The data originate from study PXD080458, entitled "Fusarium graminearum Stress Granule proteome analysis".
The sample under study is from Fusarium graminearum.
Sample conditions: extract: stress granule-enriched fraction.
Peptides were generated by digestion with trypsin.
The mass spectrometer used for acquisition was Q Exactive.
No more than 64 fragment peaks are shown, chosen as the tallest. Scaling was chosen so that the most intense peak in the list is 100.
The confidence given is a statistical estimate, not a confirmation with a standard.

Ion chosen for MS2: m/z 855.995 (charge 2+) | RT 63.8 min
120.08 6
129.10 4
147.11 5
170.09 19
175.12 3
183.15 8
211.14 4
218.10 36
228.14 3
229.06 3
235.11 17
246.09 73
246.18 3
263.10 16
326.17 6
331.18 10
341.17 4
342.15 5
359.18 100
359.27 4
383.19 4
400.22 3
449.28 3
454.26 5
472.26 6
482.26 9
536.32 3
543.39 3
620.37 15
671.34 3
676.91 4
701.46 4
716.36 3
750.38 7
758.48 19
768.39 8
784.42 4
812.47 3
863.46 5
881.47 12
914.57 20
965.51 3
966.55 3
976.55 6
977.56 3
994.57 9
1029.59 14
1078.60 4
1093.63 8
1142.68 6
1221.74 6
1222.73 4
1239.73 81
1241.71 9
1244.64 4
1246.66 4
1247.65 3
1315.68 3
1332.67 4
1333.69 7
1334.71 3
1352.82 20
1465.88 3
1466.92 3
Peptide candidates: {"NMILPLDGVGGTALLVK": "99%"}
Modified residues: none
Chemical formula: C77H135N19O22S
Share of listed intensity explained: 70%
Bond coverage: 12 of 16
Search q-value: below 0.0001
Source protein: Uncharacterized protein (FUG_LOCUS477310, A0A2H3FHR2)
Organism: Gibberella zeae
Order not fixed by the main ion series: N1-M2, G8-V9, G11-T12, A13-L14
What each peak is: 147.11 -> y1; 246.18 -> y2; 359.27 -> y3; 543.39 -> y5; 701.46 -> y7; 758.48 -> y8; 914.57 -> y10; 1029.59 -> y11; 1142.68 -> y12; 1239.73 -> y13; 620.37 -> y13 2+; 1352.82 -> y14; 676.91 -> y14 2+; 246.09 -> b2; 359.18 -> b3; 472.26 -> b4; 129.10 -> y1-H2O; 449.28 -> y10-NH3 2+; 229.06 -> b2-NH3; 341.17 -> b3-H2O; 342.15 -> b3-NH3; 1334.71 -> b14-H2O; 218.10 -> a2; 331.18 -> a3; 183.15 -> int. LP-CO; 211.14 -> int. LP; 326.17 -> int. PLD; 383.19 -> int. PLDG; 482.26 -> int. PLDGV